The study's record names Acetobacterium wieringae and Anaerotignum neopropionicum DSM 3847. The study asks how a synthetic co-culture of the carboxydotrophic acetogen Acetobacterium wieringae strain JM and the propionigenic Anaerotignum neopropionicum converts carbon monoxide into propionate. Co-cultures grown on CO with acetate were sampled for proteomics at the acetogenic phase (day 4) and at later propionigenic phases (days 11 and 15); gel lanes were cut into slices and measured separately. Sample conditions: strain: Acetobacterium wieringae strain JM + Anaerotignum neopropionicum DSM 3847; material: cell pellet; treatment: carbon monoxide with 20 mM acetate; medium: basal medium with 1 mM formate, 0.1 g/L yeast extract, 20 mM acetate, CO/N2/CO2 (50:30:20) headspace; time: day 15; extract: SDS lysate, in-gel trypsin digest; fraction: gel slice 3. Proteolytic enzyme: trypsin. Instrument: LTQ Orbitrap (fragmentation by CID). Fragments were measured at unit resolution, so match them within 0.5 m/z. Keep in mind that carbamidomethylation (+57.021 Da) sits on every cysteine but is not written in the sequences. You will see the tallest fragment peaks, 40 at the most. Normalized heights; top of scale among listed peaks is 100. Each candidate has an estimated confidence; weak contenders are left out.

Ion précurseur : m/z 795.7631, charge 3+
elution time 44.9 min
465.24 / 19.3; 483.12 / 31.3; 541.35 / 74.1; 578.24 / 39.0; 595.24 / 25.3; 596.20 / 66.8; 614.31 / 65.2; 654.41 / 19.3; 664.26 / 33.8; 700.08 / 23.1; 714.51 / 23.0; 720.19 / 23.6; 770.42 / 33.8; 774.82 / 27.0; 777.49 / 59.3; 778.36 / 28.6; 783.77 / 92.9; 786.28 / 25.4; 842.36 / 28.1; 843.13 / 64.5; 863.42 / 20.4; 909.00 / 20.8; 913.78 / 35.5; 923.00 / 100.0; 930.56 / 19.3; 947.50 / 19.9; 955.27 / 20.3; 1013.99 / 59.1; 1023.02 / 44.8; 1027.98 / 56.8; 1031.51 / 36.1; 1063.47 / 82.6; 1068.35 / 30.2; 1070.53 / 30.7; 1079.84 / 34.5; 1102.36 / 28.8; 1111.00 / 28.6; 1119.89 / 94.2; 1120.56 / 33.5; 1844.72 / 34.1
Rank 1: NLIEATQGQINTATEM[+15.9949]IPIALK
Chance of being right: 99%
Mods: oxidation on M16
Bond coverage: 13 of 21
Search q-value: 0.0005
Protein's organism: Acetobacterium wieringae
Order taken from the database: N1-L2, E4-Q7, G8-Q9, N11-T12, E15-M16, P18-I19
Matched peaks:
m/z 541.35: y5
m/z 654.41: y6
m/z 770.42: b7
m/z 783.77: b15-H2O++
m/z 863.42: y16-H2O++
m/z 913.78: b17-H2O++ or y17-H2O++
m/z 923.00: y17++ or b17++
m/z 930.56: y8
m/z 955.27: b9
m/z 1023.02: y19++
m/z 1027.98: b19++
m/z 1031.51: y9
m/z 1063.47: b20++
m/z 1068.35: b10
m/z 1079.84: y20++
m/z 1102.36: y10
m/z 1111.00: b21-H2O++
m/z 1119.89: b21++
m/z 1844.72: b17 or y17